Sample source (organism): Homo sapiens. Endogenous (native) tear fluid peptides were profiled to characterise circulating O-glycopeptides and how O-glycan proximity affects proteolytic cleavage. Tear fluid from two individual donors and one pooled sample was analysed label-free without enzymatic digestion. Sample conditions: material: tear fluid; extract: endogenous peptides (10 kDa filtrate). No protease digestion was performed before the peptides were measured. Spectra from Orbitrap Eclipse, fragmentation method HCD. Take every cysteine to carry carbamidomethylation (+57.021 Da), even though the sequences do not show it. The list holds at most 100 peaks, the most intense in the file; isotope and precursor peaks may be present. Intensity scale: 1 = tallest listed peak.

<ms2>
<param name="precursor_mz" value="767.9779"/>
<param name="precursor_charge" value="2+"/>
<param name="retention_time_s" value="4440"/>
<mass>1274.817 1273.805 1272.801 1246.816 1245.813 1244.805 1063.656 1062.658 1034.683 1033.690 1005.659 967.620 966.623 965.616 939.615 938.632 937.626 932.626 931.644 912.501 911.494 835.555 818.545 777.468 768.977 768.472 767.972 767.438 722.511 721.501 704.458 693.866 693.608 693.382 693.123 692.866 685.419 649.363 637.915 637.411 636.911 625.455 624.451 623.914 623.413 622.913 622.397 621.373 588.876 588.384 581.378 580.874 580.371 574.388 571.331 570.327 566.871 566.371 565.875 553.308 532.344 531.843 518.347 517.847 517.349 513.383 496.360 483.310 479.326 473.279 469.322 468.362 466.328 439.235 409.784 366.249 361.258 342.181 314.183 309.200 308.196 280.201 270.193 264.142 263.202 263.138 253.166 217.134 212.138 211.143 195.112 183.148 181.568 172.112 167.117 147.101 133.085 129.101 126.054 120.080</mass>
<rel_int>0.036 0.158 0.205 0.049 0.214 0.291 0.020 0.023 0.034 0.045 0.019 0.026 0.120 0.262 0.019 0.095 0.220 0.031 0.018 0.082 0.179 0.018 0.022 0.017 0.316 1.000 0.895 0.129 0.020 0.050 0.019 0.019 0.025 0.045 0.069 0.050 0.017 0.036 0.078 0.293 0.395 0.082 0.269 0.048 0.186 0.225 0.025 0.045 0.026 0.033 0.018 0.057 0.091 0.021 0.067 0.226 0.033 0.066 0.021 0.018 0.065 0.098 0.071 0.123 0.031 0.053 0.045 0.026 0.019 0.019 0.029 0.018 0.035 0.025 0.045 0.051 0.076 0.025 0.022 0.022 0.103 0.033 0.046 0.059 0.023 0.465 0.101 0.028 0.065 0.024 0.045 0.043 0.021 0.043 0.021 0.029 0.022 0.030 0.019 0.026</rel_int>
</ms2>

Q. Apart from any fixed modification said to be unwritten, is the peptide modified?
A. Negative.

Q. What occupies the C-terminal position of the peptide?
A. Phenylalanine [F].

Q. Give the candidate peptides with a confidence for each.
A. IRILKPPFPPIPF
ID confidence: confident

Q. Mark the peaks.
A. [(263.138, "y2"), (473.279, "y4"), (570.327, "y5"), (911.494, "y8"), (270.193, "b2"), (496.360, "b4"), (624.451, "b5"), (721.501, "b6"), (361.258, "b6^2"), (818.545, "b7"), (409.784, "b7^2"), (965.616, "b8"), (483.310, "b8^2"), (1062.658, "b9"), (531.843, "b9^2"), (580.371, "b10^2"), (1272.801, "b11"), (636.911, "b11^2"), (253.166, "b2-17"), (366.249, "b3-17"), (479.326, "b4-17"), (468.362, "a4"), (937.626, "a8"), (1034.683, "a9"), (767.972, "precursor^2"), (167.117, "int. PP-28"), (183.148, "int. PI-28"), (195.112, "int. PP"), (211.143, "int. PI"), (308.196, "int. PPI"), (342.181, "int. PPF"), (439.235, "int. PPFP"), (120.080, "immonium F"), (264.142, "y2 M+1"), (309.200, "int. PPI M+1"), (532.344, "b9^2 M+1"), (571.331, "y5 M+1"), (580.874, "b10^2 M+1"), (581.378, "b10^2 M+2"), (625.455, "b5 M+1"), (637.411, "b11^2 M+1"), (637.915, "b11^2 M+2"), (722.511, "b6 M+1"), (768.472, "precursor^2 M+1"), (768.977, "precursor^2 M+2"), (912.501, "y8 M+1"), (938.632, "a8 M+1"), (966.623, "b8 M+1"), (967.620, "b8 M+2"), (1063.656, "b9 M+1"), (1273.805, "b11 M+1"), (1274.817, "b11 M+2")]

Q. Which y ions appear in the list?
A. y2, y4, y5 and y8.

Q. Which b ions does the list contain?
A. b2, b4, b5, b6, b7, b8, b9, b10 and b11.